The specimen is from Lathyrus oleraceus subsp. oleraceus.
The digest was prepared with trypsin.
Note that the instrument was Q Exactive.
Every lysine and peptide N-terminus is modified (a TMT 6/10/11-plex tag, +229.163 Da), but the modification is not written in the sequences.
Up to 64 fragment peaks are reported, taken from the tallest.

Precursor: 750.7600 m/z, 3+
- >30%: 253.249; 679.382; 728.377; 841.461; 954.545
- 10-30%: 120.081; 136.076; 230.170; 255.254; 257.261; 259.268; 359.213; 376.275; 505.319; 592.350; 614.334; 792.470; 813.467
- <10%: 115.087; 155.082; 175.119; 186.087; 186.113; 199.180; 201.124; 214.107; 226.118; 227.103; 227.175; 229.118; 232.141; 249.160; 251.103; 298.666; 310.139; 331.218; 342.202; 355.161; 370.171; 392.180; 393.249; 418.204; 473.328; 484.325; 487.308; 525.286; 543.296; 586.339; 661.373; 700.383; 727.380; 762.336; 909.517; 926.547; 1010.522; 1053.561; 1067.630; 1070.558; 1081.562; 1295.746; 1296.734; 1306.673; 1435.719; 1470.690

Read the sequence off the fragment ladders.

The precursor ion at m/z 750.7600 carries charge 3+, so its neutral mass is 2249.258 Da.

y series, read from the C-terminus, starting from water plus a proton (19.018):
y1 376.275: +357.257 = K(+229.16)
y2 505.319: +129.044 = E
y3 592.350: +87.031 = S
y4 679.382: +87.032 = S
y5 792.470: +113.088 = L/I
y7 1070.558: +278.088 = a gap (could be D + Y, or M + M(+15.99), in either order)
y9 1296.734: +226.176 = maybe L/I + L/I
Difference between MH+ and the last y ion: 953.53 = residues not identified by this step

b series, reading in from the N-terminus, initial value a proton (1.007):
b1 359.213: +358.206 = E with the terminal +229.16
b3 543.296: +184.083 = a gap (could be P + S, in either order)
b4 614.334: +71.038 = A
b5 728.377: +114.043 = N
b6 841.461: +113.084 = L/I
b7 954.545: +113.084 = L/I
b8 1067.630: +113.085 = L/I
b10 1295.746: +228.116 = a gap (could be D + L/I, or E + V, in either order)

From b 1067.630, y 1070.558 and the neutral mass: 113.08 = L/I
From b 1295.746, y 1070.558 and the neutral mass: 115.03 = D
From b 1295.746, y 792.470 and the neutral mass: 163.06 = Y

The steps fix E[184.083]ANLLLLDYLSSEK, where a mass stands for residues that they leave open. Any L could be I.

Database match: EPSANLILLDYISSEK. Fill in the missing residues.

The gap of 184.083 is PS, calculated 184.085.
Peptide mass: 2249.256 Da (calculated).

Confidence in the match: 0.99
Matched peaks: {"136.076": "Imm-Y", "186.087": "internal AN", "199.180": "internal LI-CO", "201.124": "internal IS", "227.175": "internal LI", "229.118": "internal LD", "230.170": "intact tag", "331.218": "a1", "342.202": "internal LLD", "359.213": "b1", "370.171": "internal PSAN", "376.275": "y1", "392.180": "internal LDY", "487.308": "y2-H2O", "505.319": "y2", "525.286": "b3-H2O", "543.296": "b3", "586.339": "a4", "592.350": "y3", "614.334": "b4", "661.373": "y4-H2O", "679.382": "y4", "700.383": "a5", "728.377": "b5", "792.470": "y5", "813.467": "a6", "841.461": "b6", "926.547": "a7", "954.545": "b7", "1067.630": "b8", "1070.558": "y7", "1295.746": "b10", "1296.734": "y9"}